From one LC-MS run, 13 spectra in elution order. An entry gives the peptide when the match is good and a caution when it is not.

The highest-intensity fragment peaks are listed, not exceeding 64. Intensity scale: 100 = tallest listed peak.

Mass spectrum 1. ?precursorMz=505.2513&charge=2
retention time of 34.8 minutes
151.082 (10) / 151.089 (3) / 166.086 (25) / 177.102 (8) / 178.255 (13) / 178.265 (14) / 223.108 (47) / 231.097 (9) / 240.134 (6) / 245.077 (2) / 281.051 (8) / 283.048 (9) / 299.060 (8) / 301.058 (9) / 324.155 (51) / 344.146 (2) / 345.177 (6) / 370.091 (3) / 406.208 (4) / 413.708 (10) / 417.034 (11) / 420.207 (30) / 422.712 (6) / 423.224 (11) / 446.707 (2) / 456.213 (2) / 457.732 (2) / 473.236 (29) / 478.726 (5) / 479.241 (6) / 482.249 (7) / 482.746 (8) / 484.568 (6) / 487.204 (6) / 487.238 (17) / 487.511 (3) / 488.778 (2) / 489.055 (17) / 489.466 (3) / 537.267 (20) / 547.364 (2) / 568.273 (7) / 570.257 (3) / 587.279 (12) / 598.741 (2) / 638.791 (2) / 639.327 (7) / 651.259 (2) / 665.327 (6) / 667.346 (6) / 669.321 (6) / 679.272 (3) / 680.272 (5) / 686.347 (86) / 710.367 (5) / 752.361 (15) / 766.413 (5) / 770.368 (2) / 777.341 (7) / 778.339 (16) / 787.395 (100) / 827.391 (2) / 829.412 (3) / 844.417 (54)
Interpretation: KESGANVTGF
Confidence: 99%
Modified residues: none
Monoisotopic mass: 1008.4876 Da
Measured neutral mass: 1008.488 Da
Ions assigned: 166.086 = y1; 223.108 = y2; 240.134 = b2-H2O; 324.155 = y3; 345.177 = b3; 413.708 = b9-H2O++; 422.712 = b9++; 423.224 = y4; 456.213 = b5-NH3; 473.236 = b5; 537.267 = y5; 570.257 = b6-NH3; 587.279 = b6; 665.327 = y7; 669.321 = b7-NH3; 686.347 = b7; 752.361 = y8; 770.368 = b8-NH3; 787.395 = b8; 827.391 = b9-NH3; 844.417 = b9

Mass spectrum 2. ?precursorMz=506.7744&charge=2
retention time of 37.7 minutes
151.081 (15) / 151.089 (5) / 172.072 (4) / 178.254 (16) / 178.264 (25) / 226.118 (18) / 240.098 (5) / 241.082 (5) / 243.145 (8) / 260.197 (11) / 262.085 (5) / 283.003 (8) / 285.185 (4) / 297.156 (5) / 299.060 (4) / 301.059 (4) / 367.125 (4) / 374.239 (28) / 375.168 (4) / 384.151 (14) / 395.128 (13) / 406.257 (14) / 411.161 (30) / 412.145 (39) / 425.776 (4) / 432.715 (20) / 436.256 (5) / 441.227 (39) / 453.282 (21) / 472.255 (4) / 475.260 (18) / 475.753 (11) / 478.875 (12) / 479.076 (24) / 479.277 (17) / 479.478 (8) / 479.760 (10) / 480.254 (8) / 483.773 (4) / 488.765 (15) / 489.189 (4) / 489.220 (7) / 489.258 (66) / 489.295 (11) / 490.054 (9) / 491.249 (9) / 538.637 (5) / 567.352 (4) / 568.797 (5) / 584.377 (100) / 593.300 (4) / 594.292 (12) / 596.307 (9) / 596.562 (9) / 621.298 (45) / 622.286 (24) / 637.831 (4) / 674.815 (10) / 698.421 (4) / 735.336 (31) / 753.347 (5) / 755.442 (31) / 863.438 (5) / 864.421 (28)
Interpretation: QEGNPINKI
Confidence: 99%
Modified residues: none
Monoisotopic mass: 1011.5349 Da
Measured neutral mass: 1011.534 Da
Ions assigned: 172.072 = internal GN; 240.098 = b2-H2O; 241.082 = b2-NH3; 243.145 = internal NK; 260.197 = y2; 374.239 = y3; 411.161 = b4-H2O; 412.145 = b4-NH3; 432.715 = b8-NH3++; 441.227 = b8++; 453.282 = internal PINK; 567.352 = y5-NH3; 584.377 = y5; 621.298 = b6-H2O; 622.286 = b6-NH3; 698.421 = y6; 735.336 = b7-H2O; 753.347 = b7; 755.442 = y7; 863.438 = b8-H2O; 864.421 = b8-NH3

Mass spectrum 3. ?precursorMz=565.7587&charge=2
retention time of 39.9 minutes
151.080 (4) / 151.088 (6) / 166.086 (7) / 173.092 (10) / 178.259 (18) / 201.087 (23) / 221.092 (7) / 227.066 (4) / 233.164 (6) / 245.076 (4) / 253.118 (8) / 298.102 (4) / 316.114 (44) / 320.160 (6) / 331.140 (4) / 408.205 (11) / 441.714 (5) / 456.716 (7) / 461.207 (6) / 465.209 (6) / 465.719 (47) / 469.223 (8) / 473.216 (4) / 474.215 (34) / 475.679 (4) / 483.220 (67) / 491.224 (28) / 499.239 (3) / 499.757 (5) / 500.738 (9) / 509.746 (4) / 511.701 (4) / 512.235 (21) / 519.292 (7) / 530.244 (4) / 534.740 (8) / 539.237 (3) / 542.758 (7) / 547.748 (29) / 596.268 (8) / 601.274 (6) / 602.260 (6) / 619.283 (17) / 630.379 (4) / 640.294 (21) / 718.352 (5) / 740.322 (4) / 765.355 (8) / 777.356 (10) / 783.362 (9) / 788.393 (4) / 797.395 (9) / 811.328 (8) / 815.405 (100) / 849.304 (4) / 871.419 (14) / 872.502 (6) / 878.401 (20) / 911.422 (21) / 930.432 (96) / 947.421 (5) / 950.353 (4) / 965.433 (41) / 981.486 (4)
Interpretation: AEDPVQHTSF
Confidence: 99%
Modified residues: none
Monoisotopic mass: 1129.5040 Da
Measured neutral mass: 1129.503 Da
Ions assigned: 166.086 = y1; 173.092 = a2; 201.087 = b2; 227.066 = internal ED-H2O; 245.076 = internal ED; 253.118 = y2; 298.102 = b3-H2O; 316.114 = b3; 408.205 = y7++; 456.716 = y8-H2O++; 465.719 = y8++; 473.216 = y4-H2O; 474.215 = b9-H2O++; 483.220 = b9++; 491.224 = y4; 512.235 = b5; 530.244 = y9++; 601.274 = y5-H2O; 602.260 = y5-NH3; 619.283 = y5; 640.294 = b6; 718.352 = y6; 777.356 = b7; 797.395 = y7-H2O; 815.405 = y7; 878.401 = b8; 930.432 = y8; 947.421 = b9-H2O; 965.433 = b9

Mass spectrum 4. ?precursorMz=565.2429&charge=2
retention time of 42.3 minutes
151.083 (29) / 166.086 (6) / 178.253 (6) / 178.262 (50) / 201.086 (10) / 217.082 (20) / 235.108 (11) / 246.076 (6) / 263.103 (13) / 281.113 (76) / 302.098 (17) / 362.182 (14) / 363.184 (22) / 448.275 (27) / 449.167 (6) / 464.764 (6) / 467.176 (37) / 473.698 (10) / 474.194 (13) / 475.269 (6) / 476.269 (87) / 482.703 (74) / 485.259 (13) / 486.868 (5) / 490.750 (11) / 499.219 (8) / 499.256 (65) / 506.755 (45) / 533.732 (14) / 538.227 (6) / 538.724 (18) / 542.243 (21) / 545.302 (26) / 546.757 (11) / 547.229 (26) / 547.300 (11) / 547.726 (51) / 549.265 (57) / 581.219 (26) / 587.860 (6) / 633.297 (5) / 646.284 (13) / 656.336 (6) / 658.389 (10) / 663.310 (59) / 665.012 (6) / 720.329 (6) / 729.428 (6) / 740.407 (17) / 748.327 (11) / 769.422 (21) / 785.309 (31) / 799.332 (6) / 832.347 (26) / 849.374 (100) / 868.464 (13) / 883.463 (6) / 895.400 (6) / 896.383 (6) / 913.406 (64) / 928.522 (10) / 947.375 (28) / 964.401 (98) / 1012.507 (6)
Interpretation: SEKGFNGEDF
Confidence: 99%
Modified residues: none
Monoisotopic mass: 1128.4724 Da
Measured neutral mass: 1128.471 Da
Ions assigned: 166.086 = y1; 217.082 = b2; 263.103 = y2-H2O; 281.113 = y2; 302.098 = internal GED; 449.167 = y4-H2O; 467.176 = y4; 473.698 = b9-H2O++; 474.194 = b9-NH3++; 482.703 = b9++; 549.265 = b5; 581.219 = y5; 646.284 = b6-NH3; 663.310 = b6; 720.329 = b7; 785.309 = y7; 832.347 = b8-NH3; 849.374 = b8; 895.400 = y8-H2O; 896.383 = y8-NH3; 913.406 = y8; 947.375 = b9-NH3; 964.401 = b9
Another precursor seems to contribute: AEAQALRQEL, 2+, precursor 564.80. Ions: 201.086 = b2; 545.302 = y4; 658.389 = y5; 729.428 = y6; 740.407 = b7; 868.464 = b8; 928.522 = y8

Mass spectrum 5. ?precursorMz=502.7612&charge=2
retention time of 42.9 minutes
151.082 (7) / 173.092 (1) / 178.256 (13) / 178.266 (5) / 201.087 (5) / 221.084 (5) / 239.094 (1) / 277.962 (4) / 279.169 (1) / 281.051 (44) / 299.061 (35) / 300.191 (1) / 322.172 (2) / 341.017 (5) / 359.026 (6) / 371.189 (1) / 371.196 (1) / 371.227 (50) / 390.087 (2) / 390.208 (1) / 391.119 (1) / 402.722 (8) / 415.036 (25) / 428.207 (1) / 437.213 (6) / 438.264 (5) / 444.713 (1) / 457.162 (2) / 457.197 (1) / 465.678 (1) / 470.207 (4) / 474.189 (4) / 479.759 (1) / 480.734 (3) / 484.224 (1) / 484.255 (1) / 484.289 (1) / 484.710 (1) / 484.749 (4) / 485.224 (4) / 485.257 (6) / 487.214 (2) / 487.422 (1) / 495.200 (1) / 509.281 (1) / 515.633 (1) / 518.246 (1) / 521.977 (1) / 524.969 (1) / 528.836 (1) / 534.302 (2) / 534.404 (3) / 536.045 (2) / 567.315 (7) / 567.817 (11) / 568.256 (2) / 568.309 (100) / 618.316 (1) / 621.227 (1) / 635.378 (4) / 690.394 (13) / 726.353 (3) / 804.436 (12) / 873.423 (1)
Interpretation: AENRSPAFL
Confidence: 30%
Next best: something else [70%]
Measured neutral mass: 1003.508 Da
Ions assigned: 173.092 = a2; 201.087 = b2; 279.169 = y2; 402.722 = y7++; 428.207 = b8-H2O++; 437.213 = b8++; 690.394 = y6; 726.353 = b7; 804.436 = y7; 873.423 = b8

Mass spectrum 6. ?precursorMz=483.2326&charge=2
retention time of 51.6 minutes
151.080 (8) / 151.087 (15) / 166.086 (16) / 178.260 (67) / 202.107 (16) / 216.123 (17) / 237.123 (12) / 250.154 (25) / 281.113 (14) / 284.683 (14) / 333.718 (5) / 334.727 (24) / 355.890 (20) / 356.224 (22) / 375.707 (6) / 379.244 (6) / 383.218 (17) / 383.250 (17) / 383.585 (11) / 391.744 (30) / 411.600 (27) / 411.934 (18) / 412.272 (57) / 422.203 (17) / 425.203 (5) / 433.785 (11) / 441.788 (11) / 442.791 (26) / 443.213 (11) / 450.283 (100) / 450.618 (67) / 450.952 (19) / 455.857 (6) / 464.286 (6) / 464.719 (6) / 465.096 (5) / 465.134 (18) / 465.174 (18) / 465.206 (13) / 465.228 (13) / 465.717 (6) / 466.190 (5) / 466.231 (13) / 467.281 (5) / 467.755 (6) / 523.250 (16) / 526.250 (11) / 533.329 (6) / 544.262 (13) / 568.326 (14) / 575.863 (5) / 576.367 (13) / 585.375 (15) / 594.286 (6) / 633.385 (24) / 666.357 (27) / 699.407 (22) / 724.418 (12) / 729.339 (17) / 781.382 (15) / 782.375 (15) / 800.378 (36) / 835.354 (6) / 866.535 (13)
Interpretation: EEIATGQAF
Confidence: 99%
Modified residues: none
Monoisotopic mass: 964.4502 Da
Measured neutral mass: 964.451 Da
Ions assigned: 166.086 = y1; 237.123 = y2; 422.203 = y4; 425.203 = b4-H2O; 443.213 = b4; 523.250 = y5; 526.250 = b5-H2O; 544.262 = b5; 594.286 = y6; 729.339 = b7; 800.378 = b8

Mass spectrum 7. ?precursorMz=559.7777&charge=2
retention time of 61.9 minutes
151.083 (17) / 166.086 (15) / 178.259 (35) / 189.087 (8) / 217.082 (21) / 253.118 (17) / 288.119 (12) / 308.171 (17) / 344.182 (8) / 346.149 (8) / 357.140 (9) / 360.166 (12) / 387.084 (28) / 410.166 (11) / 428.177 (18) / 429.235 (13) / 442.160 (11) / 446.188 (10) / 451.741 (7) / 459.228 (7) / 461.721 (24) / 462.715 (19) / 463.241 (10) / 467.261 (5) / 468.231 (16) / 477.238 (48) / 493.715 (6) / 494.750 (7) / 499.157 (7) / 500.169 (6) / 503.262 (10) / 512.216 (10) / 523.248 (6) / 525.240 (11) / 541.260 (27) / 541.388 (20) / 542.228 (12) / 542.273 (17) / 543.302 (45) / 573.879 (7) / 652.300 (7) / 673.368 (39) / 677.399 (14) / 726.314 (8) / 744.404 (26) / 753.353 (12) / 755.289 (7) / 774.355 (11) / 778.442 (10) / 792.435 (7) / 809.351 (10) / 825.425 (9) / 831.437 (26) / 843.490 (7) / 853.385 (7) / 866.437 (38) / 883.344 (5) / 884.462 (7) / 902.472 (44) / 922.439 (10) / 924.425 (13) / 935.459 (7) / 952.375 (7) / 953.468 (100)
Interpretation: SEASALGHLSF
Confidence: 99%
Modified residues: none
Monoisotopic mass: 1117.5404 Da
Measured neutral mass: 1117.541 Da
Ions assigned: 166.086 = y1; 189.087 = a2; 217.082 = b2; 253.118 = y2; 288.119 = b3; 308.171 = internal LGH; 357.140 = b4-H2O; 428.177 = b5-H2O; 446.188 = b5; 451.741 = y9++; 468.231 = b10-H2O++; 477.238 = b10++; 503.262 = y4; 541.260 = b6-H2O; 542.273 = y5-H2O; 673.368 = y6; 744.404 = y7; 753.353 = b8; 831.437 = y8; 866.437 = b9; 884.462 = y9-H2O; 902.472 = y9; 935.459 = b10-H2O; 953.468 = b10

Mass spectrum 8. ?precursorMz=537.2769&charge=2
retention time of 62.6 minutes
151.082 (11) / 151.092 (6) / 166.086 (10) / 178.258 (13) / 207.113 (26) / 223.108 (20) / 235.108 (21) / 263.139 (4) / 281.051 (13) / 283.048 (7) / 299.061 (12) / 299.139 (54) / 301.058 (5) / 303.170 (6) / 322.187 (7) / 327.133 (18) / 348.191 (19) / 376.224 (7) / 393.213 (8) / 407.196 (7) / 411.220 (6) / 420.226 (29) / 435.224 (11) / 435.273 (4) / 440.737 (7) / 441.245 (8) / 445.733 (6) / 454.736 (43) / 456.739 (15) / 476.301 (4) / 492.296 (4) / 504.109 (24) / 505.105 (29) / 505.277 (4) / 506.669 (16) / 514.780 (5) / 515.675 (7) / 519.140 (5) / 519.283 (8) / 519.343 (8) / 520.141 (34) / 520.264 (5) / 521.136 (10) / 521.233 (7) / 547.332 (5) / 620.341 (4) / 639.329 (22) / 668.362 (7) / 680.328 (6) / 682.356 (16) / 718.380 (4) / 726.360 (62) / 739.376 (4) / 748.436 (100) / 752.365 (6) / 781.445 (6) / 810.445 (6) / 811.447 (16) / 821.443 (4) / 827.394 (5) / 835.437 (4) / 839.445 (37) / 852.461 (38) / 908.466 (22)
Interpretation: AYLSGM[+15.9949]LRF
Confidence: 99%
Modified residues: oxidation on M6
Monoisotopic mass: 1072.5376 Da
Measured neutral mass: 1072.539 Da
Ions assigned: 166.086 = y1; 207.113 = a2; 235.108 = b2; 322.187 = y2; 348.191 = b3; 411.220 = y7-H2O++; 420.226 = y7++; 435.224 = b4; 435.273 = y3; 445.733 = b8-H2O++; 454.736 = b8++; 505.277 = parent-CH4SO++; 639.329 = y5; 726.360 = y6; 752.365 = b7; 839.445 = y7; 908.466 = b8
Another precursor seems to contribute: YYKNIGLGF, 2+, precursor 537.78. Ions: 223.108 = y2; 327.133 = b2; 393.213 = y4; 620.341 = y6; 682.356 = b5; 739.376 = b6; 748.436 = y7; 852.461 = b7

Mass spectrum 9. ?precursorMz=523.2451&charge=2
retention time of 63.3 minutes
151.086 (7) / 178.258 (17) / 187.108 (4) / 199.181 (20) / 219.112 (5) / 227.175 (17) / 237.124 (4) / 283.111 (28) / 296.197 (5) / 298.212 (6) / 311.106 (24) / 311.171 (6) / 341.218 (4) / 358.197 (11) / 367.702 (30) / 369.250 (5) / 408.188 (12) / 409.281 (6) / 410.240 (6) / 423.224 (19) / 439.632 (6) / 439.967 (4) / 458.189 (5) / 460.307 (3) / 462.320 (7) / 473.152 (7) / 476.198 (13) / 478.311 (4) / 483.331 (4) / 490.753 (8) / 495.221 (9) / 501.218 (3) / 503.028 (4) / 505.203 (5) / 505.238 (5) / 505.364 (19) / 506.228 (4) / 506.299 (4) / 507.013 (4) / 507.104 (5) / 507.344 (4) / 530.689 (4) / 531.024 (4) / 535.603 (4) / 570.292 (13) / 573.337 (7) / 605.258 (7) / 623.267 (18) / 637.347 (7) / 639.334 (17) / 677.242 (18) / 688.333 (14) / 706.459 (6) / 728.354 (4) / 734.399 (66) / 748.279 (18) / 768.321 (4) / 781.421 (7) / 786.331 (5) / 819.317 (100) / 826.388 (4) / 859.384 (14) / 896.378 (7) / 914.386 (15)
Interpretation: SETGTFYQI
Confidence: 99%
Modified residues: none
Monoisotopic mass: 1044.4764 Da
Measured neutral mass: 1044.476 Da
Ions assigned: 423.224 = y3; 458.189 = b5-H2O; 476.198 = b5; 570.292 = y4; 605.258 = b6-H2O; 623.267 = b6; 728.354 = y6; 768.321 = b7-H2O; 786.331 = b7; 896.378 = b8-H2O; 914.386 = b8

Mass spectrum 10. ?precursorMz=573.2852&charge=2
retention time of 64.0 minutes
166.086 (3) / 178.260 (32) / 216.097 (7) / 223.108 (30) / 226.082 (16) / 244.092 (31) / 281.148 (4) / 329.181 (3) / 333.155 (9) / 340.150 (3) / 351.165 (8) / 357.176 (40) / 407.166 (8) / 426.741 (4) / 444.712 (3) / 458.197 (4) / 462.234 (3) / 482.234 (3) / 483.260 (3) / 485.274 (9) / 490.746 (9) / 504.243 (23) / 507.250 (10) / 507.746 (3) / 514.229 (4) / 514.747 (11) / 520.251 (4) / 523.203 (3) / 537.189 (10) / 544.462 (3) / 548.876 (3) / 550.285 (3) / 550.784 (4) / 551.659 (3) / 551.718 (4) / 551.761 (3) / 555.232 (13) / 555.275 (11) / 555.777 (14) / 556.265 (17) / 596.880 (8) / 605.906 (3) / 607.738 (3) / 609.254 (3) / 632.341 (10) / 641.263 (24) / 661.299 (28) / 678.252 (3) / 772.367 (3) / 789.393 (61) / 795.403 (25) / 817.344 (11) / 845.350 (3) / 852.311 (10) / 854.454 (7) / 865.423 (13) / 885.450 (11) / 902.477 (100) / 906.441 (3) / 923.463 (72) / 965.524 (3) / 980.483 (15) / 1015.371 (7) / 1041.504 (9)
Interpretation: NELKFYQGF
Confidence: 99%
Modified residues: none
Monoisotopic mass: 1144.5553 Da
Measured neutral mass: 1144.556 Da
Ions assigned: 166.086 = y1; 216.097 = a2; 223.108 = y2; 226.082 = b2-H2O; 244.092 = b2; 329.181 = a3; 333.155 = y3-H2O; 340.150 = b3-NH3; 351.165 = y3; 357.176 = b3; 462.234 = b7++; 482.234 = b8-NH3++; 485.274 = b4; 490.746 = b8++; 507.746 = y8-NH3++; 514.229 = y4; 632.341 = b5; 661.299 = y5; 772.367 = y6-NH3; 789.393 = y6; 795.403 = b6; 885.450 = y7-NH3; 902.477 = y7; 906.441 = b7-NH3; 923.463 = b7; 980.483 = b8

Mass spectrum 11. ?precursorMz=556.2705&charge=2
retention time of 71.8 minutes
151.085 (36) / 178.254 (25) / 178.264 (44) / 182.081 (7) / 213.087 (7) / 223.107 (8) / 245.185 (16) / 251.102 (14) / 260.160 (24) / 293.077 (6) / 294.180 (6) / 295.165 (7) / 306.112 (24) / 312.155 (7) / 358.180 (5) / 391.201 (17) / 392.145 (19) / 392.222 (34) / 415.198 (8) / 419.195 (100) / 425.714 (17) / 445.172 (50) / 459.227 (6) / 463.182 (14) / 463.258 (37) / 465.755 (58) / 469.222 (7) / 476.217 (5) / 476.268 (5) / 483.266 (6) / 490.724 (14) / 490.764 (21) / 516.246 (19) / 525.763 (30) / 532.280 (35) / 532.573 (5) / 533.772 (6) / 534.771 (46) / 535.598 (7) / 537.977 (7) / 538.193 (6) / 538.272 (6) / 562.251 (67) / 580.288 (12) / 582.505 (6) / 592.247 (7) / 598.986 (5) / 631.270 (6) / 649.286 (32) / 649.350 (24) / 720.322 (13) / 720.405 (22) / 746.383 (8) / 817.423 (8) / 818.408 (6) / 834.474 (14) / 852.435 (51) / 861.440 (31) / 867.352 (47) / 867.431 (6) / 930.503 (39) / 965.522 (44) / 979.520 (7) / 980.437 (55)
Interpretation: SYPDVSAM[+15.9949]IL
Confidence: 99%
Modified residues: oxidation on M8
Monoisotopic mass: 1110.5267 Da
Measured neutral mass: 1110.526 Da
Ions assigned: 223.107 = a2; 245.185 = y2; 251.102 = b2; 306.112 = internal SAM[+15.9949]; 312.155 = internal PDV; 392.222 = y3; 419.195 = internal SAM[+15.9949]I; 445.172 = b4-H2O; 463.182 = b4; 463.258 = y4; 532.280 = y5-H2O; 562.251 = b5; 631.270 = b6-H2O; 649.286 = b6; 720.322 = b7; 861.440 = y8; 867.352 = b8; 980.437 = b9

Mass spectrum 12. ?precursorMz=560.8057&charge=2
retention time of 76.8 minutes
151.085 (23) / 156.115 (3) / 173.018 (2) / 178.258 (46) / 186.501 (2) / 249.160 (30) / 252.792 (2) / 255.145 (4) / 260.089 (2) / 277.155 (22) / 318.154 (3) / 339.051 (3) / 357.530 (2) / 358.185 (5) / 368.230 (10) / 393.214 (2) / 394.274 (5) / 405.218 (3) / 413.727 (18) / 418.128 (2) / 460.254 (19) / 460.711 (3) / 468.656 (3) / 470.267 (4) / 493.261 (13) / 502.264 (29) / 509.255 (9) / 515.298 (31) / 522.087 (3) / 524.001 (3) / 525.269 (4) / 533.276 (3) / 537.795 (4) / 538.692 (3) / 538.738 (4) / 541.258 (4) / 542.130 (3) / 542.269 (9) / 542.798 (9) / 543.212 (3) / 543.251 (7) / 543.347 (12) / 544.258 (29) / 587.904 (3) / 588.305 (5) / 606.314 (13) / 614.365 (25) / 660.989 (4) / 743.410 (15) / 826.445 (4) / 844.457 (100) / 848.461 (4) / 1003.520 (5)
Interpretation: YLTEVFLHV
Confidence: 99%
Modified residues: none
Monoisotopic mass: 1119.5964 Da
Measured neutral mass: 1119.597 Da
Ions assigned: 249.160 = a2; 255.145 = y2; 277.155 = b2; 368.230 = y3; 413.727 = y7-H2O++; 470.267 = y8-H2O++; 493.261 = b8-H2O++; 502.264 = b8++; 515.298 = y4; 588.305 = b5-H2O; 606.314 = b5; 614.365 = y5; 743.410 = y6; 826.445 = y7-H2O; 844.457 = y7; 848.461 = b7-H2O; 1003.520 = b8

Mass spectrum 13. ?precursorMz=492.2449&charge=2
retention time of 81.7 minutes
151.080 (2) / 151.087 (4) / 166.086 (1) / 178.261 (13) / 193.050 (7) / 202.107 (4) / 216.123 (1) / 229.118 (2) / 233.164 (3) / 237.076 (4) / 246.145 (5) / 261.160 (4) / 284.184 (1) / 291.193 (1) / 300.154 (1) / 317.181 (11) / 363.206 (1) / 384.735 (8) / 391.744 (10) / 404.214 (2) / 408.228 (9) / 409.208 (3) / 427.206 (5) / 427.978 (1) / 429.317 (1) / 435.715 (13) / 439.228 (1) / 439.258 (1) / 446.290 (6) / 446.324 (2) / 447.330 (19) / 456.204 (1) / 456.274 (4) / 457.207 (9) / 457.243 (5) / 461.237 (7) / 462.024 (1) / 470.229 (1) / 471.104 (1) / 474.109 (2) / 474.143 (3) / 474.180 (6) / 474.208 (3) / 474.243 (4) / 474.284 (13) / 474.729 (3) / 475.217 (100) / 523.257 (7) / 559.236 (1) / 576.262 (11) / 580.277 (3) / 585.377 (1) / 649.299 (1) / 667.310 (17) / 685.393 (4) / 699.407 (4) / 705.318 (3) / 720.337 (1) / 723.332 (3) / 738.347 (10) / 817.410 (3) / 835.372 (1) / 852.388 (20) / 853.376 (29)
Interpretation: FLFDGSANL
Confidence: 99%
Modified residues: none
Monoisotopic mass: 982.4760 Da
Measured neutral mass: 982.475 Da
Ions assigned: 229.118 = y2-NH3; 233.164 = a2; 246.145 = y2; 261.160 = b2; 300.154 = y3-NH3; 317.181 = y3; 404.214 = y4; 408.228 = b3; 461.237 = y5; 523.257 = b4; 559.236 = y6-NH3; 576.262 = y6; 580.277 = b5; 649.299 = b6-H2O; 667.310 = b6; 705.318 = y7-H2O; 720.337 = b7-H2O; 723.332 = y7; 738.347 = b7; 852.388 = b8

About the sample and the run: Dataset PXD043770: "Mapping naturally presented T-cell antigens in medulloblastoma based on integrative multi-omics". The biological source of the sample is Homo sapiens. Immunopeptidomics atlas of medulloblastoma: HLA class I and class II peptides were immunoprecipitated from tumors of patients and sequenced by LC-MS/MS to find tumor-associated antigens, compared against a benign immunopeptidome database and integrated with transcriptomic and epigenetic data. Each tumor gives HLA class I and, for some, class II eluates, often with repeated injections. Sample details: material: brain tumor tissue; clinical group: medulloblastoma; extract: HLA class I immunoprecipitation (W6/32). Proteolytic digestion was not part of the sample preparation. Acquired on Orbitrap Fusion Lumos with CID.